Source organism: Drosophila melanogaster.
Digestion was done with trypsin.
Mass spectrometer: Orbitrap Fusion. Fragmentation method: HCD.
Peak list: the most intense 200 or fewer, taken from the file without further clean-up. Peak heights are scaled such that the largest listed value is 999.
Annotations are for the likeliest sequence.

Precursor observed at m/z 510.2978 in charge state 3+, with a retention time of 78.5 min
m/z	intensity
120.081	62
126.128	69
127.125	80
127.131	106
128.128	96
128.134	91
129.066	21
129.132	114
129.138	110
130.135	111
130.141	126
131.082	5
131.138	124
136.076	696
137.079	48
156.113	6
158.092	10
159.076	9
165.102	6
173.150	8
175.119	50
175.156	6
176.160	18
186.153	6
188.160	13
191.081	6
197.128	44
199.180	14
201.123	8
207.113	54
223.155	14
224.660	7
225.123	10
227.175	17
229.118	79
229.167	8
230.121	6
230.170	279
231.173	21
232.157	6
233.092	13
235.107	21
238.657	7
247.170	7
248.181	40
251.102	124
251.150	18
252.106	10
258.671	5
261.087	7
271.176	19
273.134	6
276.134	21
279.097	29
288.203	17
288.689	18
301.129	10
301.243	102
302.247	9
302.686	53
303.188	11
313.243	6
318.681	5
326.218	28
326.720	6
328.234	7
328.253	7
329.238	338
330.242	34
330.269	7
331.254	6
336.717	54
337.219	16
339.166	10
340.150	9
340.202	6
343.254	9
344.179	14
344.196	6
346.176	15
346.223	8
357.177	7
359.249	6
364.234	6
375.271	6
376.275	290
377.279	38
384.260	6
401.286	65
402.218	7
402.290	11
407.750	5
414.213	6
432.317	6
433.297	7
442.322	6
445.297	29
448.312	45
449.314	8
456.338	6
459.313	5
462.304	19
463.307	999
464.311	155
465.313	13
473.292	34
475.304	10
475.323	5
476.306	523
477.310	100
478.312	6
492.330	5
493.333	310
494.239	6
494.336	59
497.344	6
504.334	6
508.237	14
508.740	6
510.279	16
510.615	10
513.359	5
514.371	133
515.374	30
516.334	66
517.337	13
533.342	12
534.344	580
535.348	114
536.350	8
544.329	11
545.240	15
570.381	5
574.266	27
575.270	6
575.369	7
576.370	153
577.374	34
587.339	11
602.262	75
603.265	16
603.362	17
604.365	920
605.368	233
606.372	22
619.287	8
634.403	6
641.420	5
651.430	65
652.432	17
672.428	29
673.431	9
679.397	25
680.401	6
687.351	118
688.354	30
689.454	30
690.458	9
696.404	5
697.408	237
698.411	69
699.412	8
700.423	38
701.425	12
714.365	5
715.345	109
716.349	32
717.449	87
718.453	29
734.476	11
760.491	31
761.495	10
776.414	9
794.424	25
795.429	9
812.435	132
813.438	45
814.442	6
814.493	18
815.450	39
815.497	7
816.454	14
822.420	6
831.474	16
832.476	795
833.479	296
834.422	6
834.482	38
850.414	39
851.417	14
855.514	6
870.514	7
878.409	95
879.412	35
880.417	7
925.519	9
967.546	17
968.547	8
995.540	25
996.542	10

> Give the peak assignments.
120.081 -> imm. F | 126.128 -> reporter | 127.125 -> reporter | 127.131 -> reporter | 128.128 -> reporter | 128.134 -> reporter | 129.132 -> reporter | 129.138 -> reporter | 130.135 -> reporter | 130.141 -> reporter | 131.082 -> internal-AS-CO | 131.138 -> reporter | 136.076 -> imm. Y | 137.079 -> imm. Y M+1 | 159.076 -> internal-AS | 201.123 -> internal-ID-CO | 207.113 -> internal-YA-CO | 229.118 -> internal-ID | 230.121 -> internal-ID M+1 | 230.170 -> intact tag | 231.173 -> intact tag M+1 | 232.157 -> y2^2 | 235.107 -> internal-YA | 251.102 -> internal-DY-CO | 252.106 -> internal-DY-CO M+1 | 258.671 -> y3-H2O^2 | 276.134 -> internal-FQ | 279.097 -> internal-DY | 301.243 -> a1 | 302.247 -> a1 M+1 | 329.238 -> b1 | 330.242 -> b1 M+1 | 340.202 -> y4-H2O^2 | 357.177 -> internal-QID | 359.249 -> y1-NH3 | 376.275 -> y1 | 377.279 -> y1 M+1 | 445.297 -> y2-H2O | 448.312 -> a2 | 449.314 -> a2 M+1 | 463.307 -> y2 | 464.311 -> y2 M+1 | 465.313 -> y2 M+2 | 476.306 -> b2 | 477.310 -> b2 M+1 | 478.312 -> b2 M+2 | 516.334 -> y3-H2O | 517.337 -> y3-H2O M+1 | 534.344 -> y3 | 535.348 -> y3 M+1 | 536.350 -> y3 M+2 | 576.370 -> a3 | 577.374 -> a3 M+1 | 587.339 -> b3-NH3 | 604.365 -> b3 | 605.368 -> b3 M+1 | 606.372 -> b3 M+2 | 679.397 -> y4-H2O | 680.401 -> y4-H2O M+1 | 689.454 -> a4 | 690.458 -> a4 M+1 | 697.408 -> y4 | 698.411 -> y4 M+1 | 699.412 -> y4 M+2 | 700.423 -> b4-NH3 | 701.425 -> b4-NH3 M+1 | 717.449 -> b4 | 718.453 -> b4 M+1 | 794.424 -> y5-H2O | 795.429 -> y5-H2O M+1 | 812.435 -> y5 | 813.438 -> y5 M+1 | 814.442 -> y5 M+2 | 815.450 -> b5-NH3 | 816.454 -> b5-NH3 M+1 | 832.476 -> b5 | 833.479 -> b5 M+1 | 834.482 -> b5 M+2 | 925.519 -> y6 | 967.546 -> a6 | 968.547 -> a6 M+1 | 995.540 -> b6 | 996.542 -> b6 M+1

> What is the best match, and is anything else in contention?
- (tmt)-VFQIDYASK(tmt), probability 0.99